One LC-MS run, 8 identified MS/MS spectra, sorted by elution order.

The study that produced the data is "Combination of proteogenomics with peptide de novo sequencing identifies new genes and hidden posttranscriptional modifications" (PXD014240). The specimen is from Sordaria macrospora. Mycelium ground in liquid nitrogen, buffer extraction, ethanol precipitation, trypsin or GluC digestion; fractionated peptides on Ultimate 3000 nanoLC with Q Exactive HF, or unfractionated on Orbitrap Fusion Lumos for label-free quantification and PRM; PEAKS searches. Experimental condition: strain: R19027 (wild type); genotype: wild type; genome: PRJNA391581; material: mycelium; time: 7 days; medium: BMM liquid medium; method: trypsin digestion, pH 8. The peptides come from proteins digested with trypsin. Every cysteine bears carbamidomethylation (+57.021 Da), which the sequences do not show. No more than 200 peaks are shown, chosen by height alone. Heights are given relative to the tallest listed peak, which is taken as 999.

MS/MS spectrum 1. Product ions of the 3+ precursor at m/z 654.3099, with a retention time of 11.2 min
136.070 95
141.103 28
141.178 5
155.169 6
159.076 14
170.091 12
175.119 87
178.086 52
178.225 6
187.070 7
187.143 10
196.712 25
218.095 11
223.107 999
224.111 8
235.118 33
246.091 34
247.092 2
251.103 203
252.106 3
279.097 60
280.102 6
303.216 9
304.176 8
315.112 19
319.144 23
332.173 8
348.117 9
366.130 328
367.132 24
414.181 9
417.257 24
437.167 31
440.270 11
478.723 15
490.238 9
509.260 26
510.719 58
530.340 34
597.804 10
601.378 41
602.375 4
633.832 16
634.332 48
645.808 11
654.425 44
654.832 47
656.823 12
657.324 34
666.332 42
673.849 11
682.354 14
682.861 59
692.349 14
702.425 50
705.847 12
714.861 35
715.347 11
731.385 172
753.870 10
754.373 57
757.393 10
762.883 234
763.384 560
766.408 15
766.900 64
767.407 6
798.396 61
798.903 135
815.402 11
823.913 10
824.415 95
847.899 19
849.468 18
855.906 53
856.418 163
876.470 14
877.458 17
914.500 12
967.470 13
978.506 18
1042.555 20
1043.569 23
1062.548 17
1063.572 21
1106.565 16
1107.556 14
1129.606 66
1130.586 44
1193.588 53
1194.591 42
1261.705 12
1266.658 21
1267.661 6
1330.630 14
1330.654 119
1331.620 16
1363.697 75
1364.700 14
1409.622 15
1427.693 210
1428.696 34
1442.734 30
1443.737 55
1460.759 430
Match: SYDAPPHSQEM[+15.9949]TALNKR (99%)
Order not fixed by the main ion series: S1-Y2
Peak labels:
internal-DA-CO	159.076
y1	175.119
internal-DA	187.070
a2	223.107
a2 M+1	224.111
internal-PH	235.118
b2	251.103
b2 M+1	252.106
internal-YD	279.097
internal-YD M+1	280.102
y2	303.216
internal-PPH	332.173
b3-H2O	348.117
b3	366.130
b3 M+1	367.132
y3	417.257
b4	437.167
y4	530.340
y5	601.378
y11-H2O++	656.823
y11-NH3++	657.324
y6	702.425
y12-NH3++	705.847
y13-H2O++	753.870
y13-NH3++	754.373
y13++	762.883
y14++	798.396
y15-CH4SO++	823.913
y7	849.468
y15++	855.906
y8-CH4SO	914.500
y8	978.506
y9	1106.565
y10	1193.588
y10 M+1	1194.591
y11-CH4SO	1266.658
y11-CH4SO M+1	1267.661
y11	1330.654
y12	1427.693
y12 M+1	1428.696
y13-CH4SO	1460.759

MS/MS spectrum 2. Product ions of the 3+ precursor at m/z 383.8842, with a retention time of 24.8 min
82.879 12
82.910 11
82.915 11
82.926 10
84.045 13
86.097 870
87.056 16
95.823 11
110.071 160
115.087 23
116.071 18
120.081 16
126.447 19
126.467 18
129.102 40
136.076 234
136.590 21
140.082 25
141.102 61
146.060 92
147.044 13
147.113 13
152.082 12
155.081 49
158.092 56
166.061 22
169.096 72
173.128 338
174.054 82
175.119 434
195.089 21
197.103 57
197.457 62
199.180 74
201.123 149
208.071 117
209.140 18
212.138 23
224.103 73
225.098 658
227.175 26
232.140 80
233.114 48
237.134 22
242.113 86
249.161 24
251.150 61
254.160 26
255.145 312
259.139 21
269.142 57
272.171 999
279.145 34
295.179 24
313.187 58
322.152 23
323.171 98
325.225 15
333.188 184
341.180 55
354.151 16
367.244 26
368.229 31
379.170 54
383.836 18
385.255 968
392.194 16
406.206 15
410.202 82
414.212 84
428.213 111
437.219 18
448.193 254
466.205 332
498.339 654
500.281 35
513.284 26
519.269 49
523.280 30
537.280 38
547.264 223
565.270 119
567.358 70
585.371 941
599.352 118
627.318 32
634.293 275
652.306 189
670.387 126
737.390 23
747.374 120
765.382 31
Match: SHPGSVSLLPR (99%)
Order not fixed by the main ion series: S1-H2
Peak labels:
imm L/I	86.097
imm H	110.071
y2++	136.590
internal-PG	155.081
y1-NH3	158.092
internal-SL-CO	173.128
y1	175.119
a2	197.103
internal-LL-CO	199.180
internal-SL	201.123
internal-PGS-H2O	224.103
b2	225.098
internal-LL	227.175
internal-PGS	242.113
y2-H2O	254.160
y2-NH3	255.145
y2	272.171
b3	322.152
internal-PGSV	341.180
y3-H2O	367.244
y3-NH3	368.229
b4	379.170
internal-PGSVS	428.213
b5-H2O	448.193
b5	466.205
y4	498.339
a6	537.280
b6-H2O	547.264
b6	565.270
y5-H2O	567.358
y5	585.371
b7-H2O	634.293
b7	652.306
a8	737.390
b8-H2O	747.374
b8	765.382

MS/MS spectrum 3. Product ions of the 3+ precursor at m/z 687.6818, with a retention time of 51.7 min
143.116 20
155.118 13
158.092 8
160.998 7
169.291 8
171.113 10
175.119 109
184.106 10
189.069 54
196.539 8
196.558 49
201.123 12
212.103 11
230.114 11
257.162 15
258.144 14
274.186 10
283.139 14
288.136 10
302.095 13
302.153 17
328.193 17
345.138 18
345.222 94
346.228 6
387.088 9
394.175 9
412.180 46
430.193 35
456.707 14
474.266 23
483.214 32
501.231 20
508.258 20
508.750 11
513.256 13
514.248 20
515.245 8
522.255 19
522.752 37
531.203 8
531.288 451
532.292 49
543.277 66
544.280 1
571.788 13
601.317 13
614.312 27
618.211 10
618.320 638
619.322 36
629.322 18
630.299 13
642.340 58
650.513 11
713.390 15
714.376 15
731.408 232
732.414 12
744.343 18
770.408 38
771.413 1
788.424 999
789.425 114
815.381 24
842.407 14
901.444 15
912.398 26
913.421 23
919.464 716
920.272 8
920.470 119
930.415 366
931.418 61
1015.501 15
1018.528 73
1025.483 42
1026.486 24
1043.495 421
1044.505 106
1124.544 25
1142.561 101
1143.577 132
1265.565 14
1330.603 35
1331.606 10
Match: AGTAEAKDADLVMGLSGEAVR (99%)
Order not fixed by the main ion series: A1-T3, A4-E5
Peak labels:
y1-NH3	158.092
internal-GL	171.113
y1	175.119
internal-MG	189.069
internal-LS	201.123
b3-H2O	212.103
b3	230.114
y2-NH3	257.162
internal-GLS	258.144
y2	274.186
b4-H2O	283.139
internal-VMG	288.136
internal-DAD	302.095
internal-MGL	302.153
y3-NH3	328.193
internal-SGEA	345.138
y3	345.222
y3 M+1	346.228
b5-H2O	412.180
b5	430.193
b10-H2O++	456.707
y4	474.266
b6-H2O	483.214
b6	501.231
b11-H2O++	513.256
b11++	522.255
y5	531.288
y5 M+1	532.292
b12++	571.788
y6	618.320
y6 M+1	619.322
b7	629.322
y7-H2O	713.390
y7-NH3	714.376
y7	731.408
y7 M+1	732.414
b8	744.343
y8-H2O	770.408
y8-H2O M+1	771.413
y8	788.424
y8 M+1	789.425
b9	815.381
y9-H2O	901.444
b10-H2O	912.398
y9	919.464
y9 M+1	920.470
b10	930.415
b10 M+1	931.418
a11	1015.501
y10	1018.528
b11-H2O	1025.483
b11-H2O M+1	1026.486
b11	1043.495
b11 M+1	1044.505
b12-H2O	1124.544
b12	1142.561
b14	1330.603
b14 M+1	1331.606

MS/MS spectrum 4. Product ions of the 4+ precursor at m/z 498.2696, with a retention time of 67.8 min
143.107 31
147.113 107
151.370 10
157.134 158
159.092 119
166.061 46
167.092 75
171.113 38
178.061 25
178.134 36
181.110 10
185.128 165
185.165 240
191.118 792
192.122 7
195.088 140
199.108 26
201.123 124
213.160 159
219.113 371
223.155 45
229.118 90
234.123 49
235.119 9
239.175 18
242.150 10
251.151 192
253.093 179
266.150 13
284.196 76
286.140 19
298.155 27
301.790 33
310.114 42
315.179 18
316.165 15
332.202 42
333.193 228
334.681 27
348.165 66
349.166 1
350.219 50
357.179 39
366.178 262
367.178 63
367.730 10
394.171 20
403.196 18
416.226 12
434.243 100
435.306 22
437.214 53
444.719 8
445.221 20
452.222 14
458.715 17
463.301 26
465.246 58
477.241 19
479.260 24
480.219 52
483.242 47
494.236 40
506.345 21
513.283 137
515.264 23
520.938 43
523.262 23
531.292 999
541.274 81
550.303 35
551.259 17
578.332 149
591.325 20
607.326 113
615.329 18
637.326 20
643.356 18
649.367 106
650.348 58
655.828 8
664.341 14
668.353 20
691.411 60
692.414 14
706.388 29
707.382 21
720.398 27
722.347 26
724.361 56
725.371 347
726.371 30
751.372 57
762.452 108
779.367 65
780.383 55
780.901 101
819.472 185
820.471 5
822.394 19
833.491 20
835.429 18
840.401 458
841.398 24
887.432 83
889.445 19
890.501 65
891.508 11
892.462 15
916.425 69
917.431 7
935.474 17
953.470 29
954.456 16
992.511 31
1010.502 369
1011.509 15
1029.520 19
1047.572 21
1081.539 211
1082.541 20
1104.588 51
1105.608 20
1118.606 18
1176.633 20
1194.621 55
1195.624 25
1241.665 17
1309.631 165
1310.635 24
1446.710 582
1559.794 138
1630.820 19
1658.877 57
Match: FALVLHDLAGLDGHPTWK (99%)
Order not fixed by the main ion series: F1-A2
Peak labels:
y1	147.113
internal-AL-CO	157.134
imm W	159.092
internal-GH-CO	167.092
internal-GL	171.113
internal-AL	185.128
internal-LV-CO	185.165
a2	191.118
a2 M+1	192.122
internal-GH	195.088
internal-PT	199.108
internal-DL-CO	201.123
internal-LV	213.160
b2	219.113
internal-LH-CO	223.155
internal-DL	229.118
internal-HP	235.119
internal-LAG	242.150
internal-LH	251.151
internal-HD	253.093
y4++	266.150
internal-ALV	284.196
internal-GLD	286.140
internal-DGH	310.114
y2-H2O	315.179
y2-NH3	316.165
b3	332.202
y2	333.193
y5++	334.681
internal-VLH	350.219
internal-DLAG	357.179
internal-LHD	366.178
internal-LHD M+1	367.178
y3-H2O	416.226
y3	434.243
internal-HDLA	437.214
internal-LVLH	463.301
internal-VLHD	465.246
y8++	477.241
internal-LHDL	479.260
y4-H2O	513.283
y4	531.292
y10++	541.274
y16+++	591.325
b17+++	615.329
y5-H2O	650.348
y5	668.353
y6	725.371
y6 M+1	726.371
y7-H2O	822.394
y7	840.401
y7 M+1	841.398
y8-H2O	935.474
y8	953.470
y9-H2O	992.511
y9	1010.502
y9 M+1	1011.509
y10	1081.539
y10 M+1	1082.541
y11-H2O	1176.633
y11	1194.621
y11 M+1	1195.624
y12	1309.631
y12 M+1	1310.635
y13	1446.710
y14	1559.794
y15	1658.877

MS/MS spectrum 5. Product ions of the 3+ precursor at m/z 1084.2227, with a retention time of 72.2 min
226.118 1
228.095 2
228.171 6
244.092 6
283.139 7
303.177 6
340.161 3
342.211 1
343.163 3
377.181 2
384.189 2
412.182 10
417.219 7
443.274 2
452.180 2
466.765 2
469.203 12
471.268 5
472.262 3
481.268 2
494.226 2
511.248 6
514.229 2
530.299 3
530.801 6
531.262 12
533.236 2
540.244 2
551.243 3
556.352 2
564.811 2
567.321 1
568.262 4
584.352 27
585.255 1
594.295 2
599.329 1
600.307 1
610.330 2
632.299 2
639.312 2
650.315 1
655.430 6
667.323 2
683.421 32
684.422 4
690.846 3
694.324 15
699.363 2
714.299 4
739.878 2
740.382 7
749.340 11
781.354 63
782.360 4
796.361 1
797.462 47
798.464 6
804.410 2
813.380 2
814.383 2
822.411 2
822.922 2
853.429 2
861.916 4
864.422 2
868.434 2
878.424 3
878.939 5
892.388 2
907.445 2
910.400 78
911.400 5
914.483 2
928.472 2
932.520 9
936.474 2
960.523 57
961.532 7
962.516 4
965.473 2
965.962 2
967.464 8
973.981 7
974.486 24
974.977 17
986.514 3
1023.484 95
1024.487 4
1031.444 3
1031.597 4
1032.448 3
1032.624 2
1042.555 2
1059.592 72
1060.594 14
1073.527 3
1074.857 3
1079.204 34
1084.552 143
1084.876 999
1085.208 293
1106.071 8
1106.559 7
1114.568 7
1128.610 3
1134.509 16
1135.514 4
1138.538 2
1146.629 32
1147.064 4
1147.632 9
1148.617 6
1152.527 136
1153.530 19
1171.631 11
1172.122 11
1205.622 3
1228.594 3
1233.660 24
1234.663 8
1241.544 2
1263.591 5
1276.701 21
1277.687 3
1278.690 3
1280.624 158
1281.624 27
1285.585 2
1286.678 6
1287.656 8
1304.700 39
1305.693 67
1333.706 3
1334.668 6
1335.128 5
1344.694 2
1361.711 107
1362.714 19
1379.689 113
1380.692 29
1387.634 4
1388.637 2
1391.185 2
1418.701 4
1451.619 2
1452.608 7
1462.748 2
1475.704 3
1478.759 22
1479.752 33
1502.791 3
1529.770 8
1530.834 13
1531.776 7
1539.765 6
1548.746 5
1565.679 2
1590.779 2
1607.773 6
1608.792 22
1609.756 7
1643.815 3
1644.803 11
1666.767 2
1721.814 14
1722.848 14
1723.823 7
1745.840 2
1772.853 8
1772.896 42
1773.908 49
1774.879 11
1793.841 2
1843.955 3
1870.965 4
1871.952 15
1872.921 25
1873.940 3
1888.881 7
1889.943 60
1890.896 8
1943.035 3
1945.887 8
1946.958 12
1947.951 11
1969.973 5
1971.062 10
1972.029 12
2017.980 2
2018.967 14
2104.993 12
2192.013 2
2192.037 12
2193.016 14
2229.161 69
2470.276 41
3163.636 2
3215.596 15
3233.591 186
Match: RGASVIVNYVSSAGPANEVVKEIESYNNGAR (99%)
Order not fixed by the main ion series: R1-V5, P15-N17, G29-R31
Peak labels:
internal-AGP	226.118
internal-VK	228.171
internal-NE	244.092
internal-PAN	283.139
y3	303.177
internal-GPAN	340.161
b7++	342.211
internal-NEV	343.163
internal-VNY	377.181
internal-PANE	412.182
y4	417.219
a5	443.274
b5	471.268
internal-PANEV	511.248
y5-NH3	514.229
b10++	530.299
y5	531.262
a6	556.352
b11-H2O++	564.811
b6-NH3	567.321
y10-NH3++	568.262
b6	584.352
y11-NH3++	632.299
b7	683.421
b7 M+1	684.422
y6	694.324
y13++	739.878
y7	781.354
y7 M+1	782.360
b8	797.462
b8 M+1	798.464
y14++	804.410
b18-NH3++	878.424
y8-H2O	892.388
y8	910.400
y8 M+1	911.400
b19++	936.474
b9	960.523
b9 M+1	961.532
y18-NH3++	965.473
y18++	973.981
y9	1023.484
y9 M+1	1024.487
a10	1031.597
b10-NH3	1042.555
b10	1059.592
b10 M+1	1060.594
b22-NH3++	1106.071
b22++	1114.568
b11-H2O	1128.610
y10-H2O	1134.509
y10-H2O M+1	1135.514
b11	1146.629
b11 M+1	1147.632
y10	1152.527
y10 M+1	1153.530
b12	1233.660
b12 M+1	1234.663
y11-NH3	1263.591
a13	1276.701
y11	1280.624
y11 M+1	1281.624
b13-H2O	1286.678
b13-NH3	1287.656
b13	1304.700
b14-NH3	1344.694
b14	1361.711
b14 M+1	1362.714
y12	1379.689
y12 M+1	1380.692
y13	1478.759
y13 M+1	1479.752
b30-H2O++	1529.770
y14-NH3	1590.779
b18	1772.896
b18 M+1	1773.908
y16-H2O	1774.879
a19	1843.955
b19	1871.952
y17-NH3	1872.921
y17	1889.943
y18	1946.958
y18 M+1	1947.951
y19	2017.980
y20	2104.993
y21	2192.037
b24	2470.276

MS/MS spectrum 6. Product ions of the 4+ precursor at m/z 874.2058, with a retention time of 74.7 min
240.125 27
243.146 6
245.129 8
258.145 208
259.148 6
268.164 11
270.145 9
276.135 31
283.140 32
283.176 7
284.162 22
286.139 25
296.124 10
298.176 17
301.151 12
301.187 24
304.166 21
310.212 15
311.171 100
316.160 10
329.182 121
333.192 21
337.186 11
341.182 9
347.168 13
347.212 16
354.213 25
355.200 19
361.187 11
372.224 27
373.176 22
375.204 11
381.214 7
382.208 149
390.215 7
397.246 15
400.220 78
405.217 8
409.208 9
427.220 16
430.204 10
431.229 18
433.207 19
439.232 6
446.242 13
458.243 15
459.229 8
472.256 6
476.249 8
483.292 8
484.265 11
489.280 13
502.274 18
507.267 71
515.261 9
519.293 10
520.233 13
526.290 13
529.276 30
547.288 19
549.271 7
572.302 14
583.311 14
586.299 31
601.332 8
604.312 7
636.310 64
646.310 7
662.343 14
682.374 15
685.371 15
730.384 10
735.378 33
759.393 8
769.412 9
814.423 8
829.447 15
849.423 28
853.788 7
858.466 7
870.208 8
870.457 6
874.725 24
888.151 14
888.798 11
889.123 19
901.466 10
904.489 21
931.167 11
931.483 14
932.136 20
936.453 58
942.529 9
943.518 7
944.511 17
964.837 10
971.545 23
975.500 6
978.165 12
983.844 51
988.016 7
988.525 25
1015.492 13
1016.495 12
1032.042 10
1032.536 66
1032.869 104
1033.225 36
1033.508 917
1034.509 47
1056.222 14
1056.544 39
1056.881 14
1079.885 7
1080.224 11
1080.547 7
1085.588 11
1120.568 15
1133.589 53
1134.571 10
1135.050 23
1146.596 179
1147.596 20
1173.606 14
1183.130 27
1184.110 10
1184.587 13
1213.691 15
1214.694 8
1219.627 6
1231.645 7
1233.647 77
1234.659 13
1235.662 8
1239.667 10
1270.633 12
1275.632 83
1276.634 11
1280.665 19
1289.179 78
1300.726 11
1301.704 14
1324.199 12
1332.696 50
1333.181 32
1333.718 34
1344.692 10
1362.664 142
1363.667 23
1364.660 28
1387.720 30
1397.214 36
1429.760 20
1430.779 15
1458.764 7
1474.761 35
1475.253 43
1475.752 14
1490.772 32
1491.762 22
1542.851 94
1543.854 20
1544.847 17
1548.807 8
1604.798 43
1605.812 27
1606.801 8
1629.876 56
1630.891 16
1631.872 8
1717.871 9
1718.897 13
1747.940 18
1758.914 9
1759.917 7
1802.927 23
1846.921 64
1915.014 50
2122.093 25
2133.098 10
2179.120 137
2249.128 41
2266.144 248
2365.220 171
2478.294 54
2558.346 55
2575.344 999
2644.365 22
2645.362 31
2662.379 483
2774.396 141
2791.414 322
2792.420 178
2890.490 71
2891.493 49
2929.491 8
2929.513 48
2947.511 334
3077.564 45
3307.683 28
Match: SVAAAFGVESPIVSGFKEINKSELPSNVEGGAFR (99%)
Order not fixed by the main ion series: S1-V2, G30-R34
Peak labels:
internal-NK	243.146
b3	258.145
b3 M+1	259.148
internal-AFG	276.135
internal-SNV-H2O	283.140
internal-GVE	286.139
internal-SPI	298.176
internal-SNV	301.151
a4	301.187
internal-FGV	304.166
internal-PIV	310.212
b4-H2O	311.171
b4	329.182
internal-GFK	333.192
internal-AAAF	361.187
a5	372.224
internal-AFGV	375.204
b5-H2O	382.208
internal-SPIV	397.246
b5	400.220
internal-ESPI	427.220
internal-FGVE	433.207
y5	507.267
a6	519.293
b6-H2O	529.276
b6	547.288
b7-H2O	586.299
internal-PIVSGF	601.332
b7	604.312
y6	636.310
b8-H2O	685.371
y7	735.378
y8	849.423
y9	936.453
y18++	988.016
y10-H2O	1015.492
y10-H2O M+1	1016.495
y10	1033.508
y10 M+1	1034.509
y21++	1133.589
y11	1146.596
y11 M+1	1147.596
y12	1275.632
y12 M+1	1276.634
y13	1362.664
y13 M+1	1363.667
y13 M+2	1364.660
b28++	1429.760
y14	1490.772
y15	1604.798
y15 M+1	1605.812
b17-H2O	1629.876
b17-H2O M+1	1630.891
y16	1717.871
b18-H2O	1758.914
b18-H2O M+1	1759.917
y17	1846.921
y19	2122.093
y20	2179.120
y21-NH3	2249.128
y21	2266.144
y22	2365.220
y23	2478.294
b25	2558.346
y24	2575.344
y25-H2O	2644.365
y25-H2O M+1	2645.362
y25	2662.379
y26-NH3	2774.396
y26	2791.414
y26 M+1	2792.420
y27	2890.490
y27 M+1	2891.493
y28-H2O	2929.513
y28	2947.511
y29-NH3	3077.564
y32	3307.683

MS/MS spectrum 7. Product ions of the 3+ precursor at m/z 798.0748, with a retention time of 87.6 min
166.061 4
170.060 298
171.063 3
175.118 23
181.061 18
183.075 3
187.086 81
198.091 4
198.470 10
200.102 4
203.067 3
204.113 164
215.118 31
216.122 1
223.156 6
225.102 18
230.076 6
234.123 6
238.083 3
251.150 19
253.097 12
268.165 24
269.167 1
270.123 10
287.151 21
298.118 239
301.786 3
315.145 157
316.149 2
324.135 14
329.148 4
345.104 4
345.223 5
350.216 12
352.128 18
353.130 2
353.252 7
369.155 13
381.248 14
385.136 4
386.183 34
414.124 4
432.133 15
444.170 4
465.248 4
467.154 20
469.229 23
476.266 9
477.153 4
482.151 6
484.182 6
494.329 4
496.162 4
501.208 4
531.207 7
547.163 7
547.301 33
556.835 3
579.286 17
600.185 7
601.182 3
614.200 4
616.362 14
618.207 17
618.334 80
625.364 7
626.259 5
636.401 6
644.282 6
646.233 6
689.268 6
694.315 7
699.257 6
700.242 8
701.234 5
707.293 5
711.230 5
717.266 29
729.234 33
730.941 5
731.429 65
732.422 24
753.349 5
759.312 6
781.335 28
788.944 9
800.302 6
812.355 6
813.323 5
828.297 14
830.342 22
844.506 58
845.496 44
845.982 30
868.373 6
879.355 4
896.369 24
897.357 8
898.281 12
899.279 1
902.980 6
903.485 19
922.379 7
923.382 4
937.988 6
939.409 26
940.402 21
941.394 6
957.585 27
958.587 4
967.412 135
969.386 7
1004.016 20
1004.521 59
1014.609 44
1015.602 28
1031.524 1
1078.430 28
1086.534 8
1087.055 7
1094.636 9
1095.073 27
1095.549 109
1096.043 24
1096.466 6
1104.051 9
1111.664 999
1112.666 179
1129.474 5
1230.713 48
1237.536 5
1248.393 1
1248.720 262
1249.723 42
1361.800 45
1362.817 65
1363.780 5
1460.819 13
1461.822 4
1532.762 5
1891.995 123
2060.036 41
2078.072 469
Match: WQADSDNDVLHPGIIIAAMGLR (99%)
Order not fixed by the main ion series: W1-Q2, D6-D8, G20-L21
Peak labels:
y1	175.118
internal-QA	200.102
internal-DS	203.067
internal-LH-CO	223.156
internal-DN	230.076
internal-LH	251.150
internal-PGI	268.165
internal-PGI M+1	269.167
a2	287.151
b2-NH3	298.118
b2	315.145
b2 M+1	316.149
internal-DND	345.104
y3	345.223
internal-VLH	350.216
b3-NH3	369.155
internal-PGII	381.248
b3	386.183
internal-DSDN	432.133
internal-DNDV	444.170
y4	476.266
b4-NH3	484.182
internal-PGIII	494.329
b4	501.208
y5	547.301
y6	618.334
y14++	730.941
y7	731.429
y8	844.506
y17++	902.980
y18-NH3++	937.988
y9	957.585
y9 M+1	958.587
y19++	1004.016
y10	1014.609
y11-NH3	1094.636
y11	1111.664
y11 M+1	1112.666
y12	1248.720
y12 M+1	1249.723
y13	1361.800
y18	1891.995
y20-H2O	2060.036
y20	2078.072

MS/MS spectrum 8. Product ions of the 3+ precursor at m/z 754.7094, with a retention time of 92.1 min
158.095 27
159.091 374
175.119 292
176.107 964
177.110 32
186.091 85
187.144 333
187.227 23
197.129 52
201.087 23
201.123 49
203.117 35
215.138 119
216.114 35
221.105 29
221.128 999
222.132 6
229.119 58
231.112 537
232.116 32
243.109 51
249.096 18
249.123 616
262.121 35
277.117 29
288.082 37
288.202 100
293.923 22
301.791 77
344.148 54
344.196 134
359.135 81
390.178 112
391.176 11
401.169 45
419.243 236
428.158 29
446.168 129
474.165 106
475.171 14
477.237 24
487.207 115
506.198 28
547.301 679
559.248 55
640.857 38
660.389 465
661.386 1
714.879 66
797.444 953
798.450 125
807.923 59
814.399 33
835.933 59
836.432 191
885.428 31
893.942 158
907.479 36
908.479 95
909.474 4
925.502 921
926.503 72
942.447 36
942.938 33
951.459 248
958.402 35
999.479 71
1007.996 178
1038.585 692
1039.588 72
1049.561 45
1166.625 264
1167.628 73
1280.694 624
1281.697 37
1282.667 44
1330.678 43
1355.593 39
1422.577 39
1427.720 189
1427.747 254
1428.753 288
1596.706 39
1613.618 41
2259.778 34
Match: FTLDDGWFNQLQHIQMLR (99%)
Order not fixed by the main ion series: F1-T2, L3-D4, G6-W7, N9-Q10
Peak labels:
y1-NH3	158.095
imm W	159.091
y1	175.119
internal-TL-CO	187.144
internal-TL-H2O	197.129
internal-LD-CO	201.123
internal-TL	215.138
a2	221.128
a2 M+1	222.132
internal-LD	229.119
b2-H2O	231.112
b2-H2O M+1	232.116
internal-NQ	243.109
b2	249.123
internal-FN	262.121
internal-DDG	288.082
y2	288.202
internal-LDD	344.148
b3-H2O	344.196
internal-DGW	359.135
internal-FNQ	390.178
internal-GWF	391.176
internal-LDDG	401.169
y3	419.243
internal-DDGW	474.165
internal-DDGW M+1	475.171
b4	477.237
y4	547.301
y10++	640.857
y5	660.389
y6	797.444
y6 M+1	798.450
y13++	835.933
y7-NH3	908.479
y7-NH3 M+1	909.474
y7	925.502
y7 M+1	926.503
y15-NH3++	942.447
y8	1038.585
y8 M+1	1039.588
y10	1280.694
y10 M+1	1281.697
y11	1427.747
y11 M+1	1428.753